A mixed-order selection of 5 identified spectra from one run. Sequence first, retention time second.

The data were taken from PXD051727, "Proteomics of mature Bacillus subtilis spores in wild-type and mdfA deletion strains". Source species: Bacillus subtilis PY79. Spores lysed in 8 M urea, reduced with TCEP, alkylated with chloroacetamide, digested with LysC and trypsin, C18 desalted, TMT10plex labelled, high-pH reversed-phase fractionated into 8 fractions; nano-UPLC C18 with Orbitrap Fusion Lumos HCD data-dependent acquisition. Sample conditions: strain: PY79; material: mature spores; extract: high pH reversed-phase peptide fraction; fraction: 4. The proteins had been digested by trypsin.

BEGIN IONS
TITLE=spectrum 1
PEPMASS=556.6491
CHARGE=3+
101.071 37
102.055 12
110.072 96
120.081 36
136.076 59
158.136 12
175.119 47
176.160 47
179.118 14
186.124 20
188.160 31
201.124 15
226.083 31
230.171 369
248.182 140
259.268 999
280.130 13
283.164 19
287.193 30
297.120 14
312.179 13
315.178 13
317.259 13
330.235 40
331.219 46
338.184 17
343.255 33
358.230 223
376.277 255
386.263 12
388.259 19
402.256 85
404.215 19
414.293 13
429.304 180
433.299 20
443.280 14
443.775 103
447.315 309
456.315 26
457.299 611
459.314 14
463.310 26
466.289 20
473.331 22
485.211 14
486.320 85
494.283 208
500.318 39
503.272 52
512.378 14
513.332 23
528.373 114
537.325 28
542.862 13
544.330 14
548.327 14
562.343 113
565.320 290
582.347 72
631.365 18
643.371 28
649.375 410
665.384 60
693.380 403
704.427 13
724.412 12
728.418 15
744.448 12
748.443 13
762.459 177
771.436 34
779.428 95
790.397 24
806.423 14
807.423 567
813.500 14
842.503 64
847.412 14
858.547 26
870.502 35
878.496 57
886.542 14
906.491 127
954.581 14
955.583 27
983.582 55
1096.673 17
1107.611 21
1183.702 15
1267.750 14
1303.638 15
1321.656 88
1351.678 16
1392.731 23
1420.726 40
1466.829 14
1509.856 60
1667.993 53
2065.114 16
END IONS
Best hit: (+229.16)-TYAQNVISN(+0.98)AK(+229.16) (0.99)
Fragment assignments: 101.07 [Imm-Q]; 136.08 [Imm-Y]; 230.17 [tag ion]; 331.22 [b1]; 376.28 [y1]; 429.30 [y2-H2O]; 447.32 [y2]; 466.29 [a2]; 494.28 [b2]; 537.33 [a3]; 544.33 [y3-H2O]; 562.34 [y3]; 565.32 [b3]; 631.37 [y4-H2O]; 649.38 [y4]; 665.38 [a4]; 693.38 [b4]; 744.45 [y5-H2O]; 762.46 [y5]; 779.43 [a5]; 790.40 [b5-NH3]; 807.42 [b5]; 878.50 [a6]; 906.49 [b6]
Eluted at 48.1 min

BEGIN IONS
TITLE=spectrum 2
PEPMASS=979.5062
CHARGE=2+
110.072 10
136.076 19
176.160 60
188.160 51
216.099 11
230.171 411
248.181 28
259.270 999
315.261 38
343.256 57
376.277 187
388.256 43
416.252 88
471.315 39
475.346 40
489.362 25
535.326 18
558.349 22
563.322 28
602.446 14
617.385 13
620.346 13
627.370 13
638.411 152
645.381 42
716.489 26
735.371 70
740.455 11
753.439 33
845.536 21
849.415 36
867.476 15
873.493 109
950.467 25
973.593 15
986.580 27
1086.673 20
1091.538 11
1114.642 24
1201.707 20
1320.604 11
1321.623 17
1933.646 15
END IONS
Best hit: (+229.16)-WFGDNELNN(+0.98)YVK(+229.16) (0.99)
Fragment assignments: 136.08 [Imm-Y]; 230.17 [tag ion]; 376.28 [y1]; 388.26 [a1]; 416.25 [b1]; 475.35 [y2]; 535.33 [a2]; 563.32 [b2]; 620.35 [b3]; 638.41 [y3]; 735.37 [b4]; 753.44 [y4]; 849.42 [b5]; 867.48 [y5]; 1091.54 [b7]; 1320.60 [b9]
Eluted at 75.3 min

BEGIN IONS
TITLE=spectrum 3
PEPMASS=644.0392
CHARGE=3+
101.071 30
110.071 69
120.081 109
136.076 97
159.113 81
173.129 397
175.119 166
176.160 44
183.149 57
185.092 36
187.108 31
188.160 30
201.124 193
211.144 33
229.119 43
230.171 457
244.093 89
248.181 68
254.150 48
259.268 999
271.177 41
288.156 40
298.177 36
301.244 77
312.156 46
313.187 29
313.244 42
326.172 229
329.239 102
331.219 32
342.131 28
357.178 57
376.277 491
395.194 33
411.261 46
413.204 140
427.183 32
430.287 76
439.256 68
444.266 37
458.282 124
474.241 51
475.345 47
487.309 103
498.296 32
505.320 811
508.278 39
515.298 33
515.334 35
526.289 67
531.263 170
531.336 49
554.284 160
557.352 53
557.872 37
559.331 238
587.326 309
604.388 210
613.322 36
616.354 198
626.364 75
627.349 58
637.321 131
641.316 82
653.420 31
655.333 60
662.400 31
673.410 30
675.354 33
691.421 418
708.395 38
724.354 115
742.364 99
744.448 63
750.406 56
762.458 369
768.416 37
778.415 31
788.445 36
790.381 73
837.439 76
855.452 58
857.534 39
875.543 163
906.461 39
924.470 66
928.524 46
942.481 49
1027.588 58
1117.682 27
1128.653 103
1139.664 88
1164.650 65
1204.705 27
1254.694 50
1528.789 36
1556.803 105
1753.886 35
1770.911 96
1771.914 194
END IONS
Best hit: TVSPLDIDTIIASVEK(+229.16) (0.99)
Fragment assignments: 173.13 [a2]; 201.12 [b2]; 230.17 [tag ion]; 288.16 [b3]; 298.18 [int(SPL)]; 326.17 [int(PLD)]; 376.28 [y1]; 413.20 [int(SPLD)]; 439.26 [int(PLDI)]; 487.31 [y2-H2O]; 498.30 [b5]; 505.32 [y2]; 554.28 [int(PLDID)]; 604.39 [y3]; 613.32 [b6]; 655.33 [int(PLDIDT)]; 673.41 [y4-H2O]; 691.42 [y4]; 708.40 [b7-H2O]; 744.45 [y5-H2O]; 762.46 [y5]; 857.53 [y6-H2O]; 875.54 [y6]; 924.47 [b9-H2O]; 942.48 [b9]; 1204.71 [y9]
Eluted at 102.8 min

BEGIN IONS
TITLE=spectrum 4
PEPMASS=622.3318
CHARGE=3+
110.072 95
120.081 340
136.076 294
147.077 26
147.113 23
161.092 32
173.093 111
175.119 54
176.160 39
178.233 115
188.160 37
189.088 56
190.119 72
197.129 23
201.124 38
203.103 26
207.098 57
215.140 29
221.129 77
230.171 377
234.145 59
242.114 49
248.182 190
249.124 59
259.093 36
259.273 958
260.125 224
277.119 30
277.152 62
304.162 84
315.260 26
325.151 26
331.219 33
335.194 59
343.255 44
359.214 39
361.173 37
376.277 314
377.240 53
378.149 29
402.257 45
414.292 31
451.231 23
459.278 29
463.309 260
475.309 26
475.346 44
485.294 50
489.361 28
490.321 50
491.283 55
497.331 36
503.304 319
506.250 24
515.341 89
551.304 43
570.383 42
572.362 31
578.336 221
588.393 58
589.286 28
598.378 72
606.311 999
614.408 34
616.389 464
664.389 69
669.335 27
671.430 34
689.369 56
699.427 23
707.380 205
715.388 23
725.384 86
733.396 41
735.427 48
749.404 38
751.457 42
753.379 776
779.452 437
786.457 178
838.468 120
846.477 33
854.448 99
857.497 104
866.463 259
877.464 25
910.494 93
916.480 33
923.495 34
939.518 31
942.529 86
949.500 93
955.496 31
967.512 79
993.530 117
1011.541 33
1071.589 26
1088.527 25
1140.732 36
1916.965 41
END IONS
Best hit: (+229.16)-TATIYMTFEN(+0.98)SK(+229.16) (0.99)
Fragment assignments: 120.08 [Imm-F]; 136.08 [Imm-Y]; 230.17 [tag ion]; 331.22 [b1]; 376.28 [y1]; 402.26 [b2]; 463.31 [y2]; 475.31 [a3]; 485.29 [b3-H2O]; 503.30 [b3]; 578.34 [y3]; 588.39 [a4]; 598.38 [b4-H2O]; 616.39 [b4]; 689.37 [y4-H2O]; 707.38 [y4]; 751.46 [a5]; 779.45 [b5]; 854.45 [y5]; 910.49 [b6]; 955.50 [y6]; 993.53 [b7-H2O]; 1011.54 [b7]
Eluted at 70.2 min

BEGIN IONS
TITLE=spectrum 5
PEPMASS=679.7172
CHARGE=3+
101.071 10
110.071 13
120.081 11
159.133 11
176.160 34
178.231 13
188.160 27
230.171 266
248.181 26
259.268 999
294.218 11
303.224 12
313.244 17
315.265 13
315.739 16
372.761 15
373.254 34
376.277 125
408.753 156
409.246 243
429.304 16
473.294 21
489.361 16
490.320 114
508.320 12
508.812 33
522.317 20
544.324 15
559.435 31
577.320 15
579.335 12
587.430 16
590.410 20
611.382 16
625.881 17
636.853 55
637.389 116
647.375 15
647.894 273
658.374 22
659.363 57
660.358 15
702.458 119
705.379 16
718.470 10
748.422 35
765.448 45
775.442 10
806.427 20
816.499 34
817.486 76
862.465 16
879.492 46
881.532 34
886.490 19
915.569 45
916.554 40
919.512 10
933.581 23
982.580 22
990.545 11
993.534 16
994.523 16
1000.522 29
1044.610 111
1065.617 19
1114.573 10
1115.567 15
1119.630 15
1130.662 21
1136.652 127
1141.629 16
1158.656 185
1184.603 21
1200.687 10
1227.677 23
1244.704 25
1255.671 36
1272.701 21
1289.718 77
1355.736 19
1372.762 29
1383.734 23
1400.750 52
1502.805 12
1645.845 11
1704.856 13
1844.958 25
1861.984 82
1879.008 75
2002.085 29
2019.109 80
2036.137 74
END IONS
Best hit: (+229.16)-K(+229.16)N(+0.98)DVQNNQFNK(+229.16) (0.95)
Fragment assignments: 101.07 [Imm-Q]; 120.08 [Imm-F]; 230.17 [tag ion]; 294.22 [b1²⁺]; 376.28 [y1]; 409.25 [b3²⁺]; 473.29 [y2-NH3]; 490.32 [y2]; 559.44 [a1]; 587.43 [b1]; 636.85 [b7²⁺]; 637.39 [y3]; 702.46 [b2]; 748.42 [y4-NH3]; 765.45 [y4]; 817.49 [b3]; 862.47 [y5-NH3]; 879.49 [y5]; 916.55 [b4]; 993.53 [y6]; 1044.61 [b5]; 1130.66 [a6]; 1141.63 [b6-NH3]; 1158.66 [b6]; 1244.70 [a7]; 1255.67 [b7-NH3]; 1272.70 [b7]; 1372.76 [a8]; 1383.73 [b8-NH3]; 1400.75 [b8]
Eluted at 33.3 min